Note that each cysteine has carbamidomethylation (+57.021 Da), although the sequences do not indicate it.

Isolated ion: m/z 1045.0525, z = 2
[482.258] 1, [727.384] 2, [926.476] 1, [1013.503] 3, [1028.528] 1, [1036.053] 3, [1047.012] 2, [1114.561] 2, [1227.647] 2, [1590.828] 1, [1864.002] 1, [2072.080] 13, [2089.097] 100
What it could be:
* QGSILYSLLTSAQQTHVSR - 90%
Precursor mass error: -2.8 ppm
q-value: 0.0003
Protein's organism: Mus musculus
Measured neutral mass: 2088.090 Da
Assignments: 482.258 b5-NH3, 727.384 y6, 926.476 y8, 1013.503 y9, 1036.053 prec-H2O^2+, 1114.561 y10, 1227.647 y11, 1590.828 y14, 2089.097 prec

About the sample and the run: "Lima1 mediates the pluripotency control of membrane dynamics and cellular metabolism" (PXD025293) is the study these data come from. Sample origin: Mus musculus. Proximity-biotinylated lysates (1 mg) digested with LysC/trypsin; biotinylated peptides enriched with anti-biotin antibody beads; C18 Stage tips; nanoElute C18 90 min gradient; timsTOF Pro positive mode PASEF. Experimental condition: treatment: proximity-dependent biotinylation of Lima1 interactors; extract: anti-biotin antibody enrichment of biotinylated peptides. The proteins were cleaved with trypsin. Spectrometer: timsTOF Pro. The software merged each recognised isotope cluster into one peak at charge 1.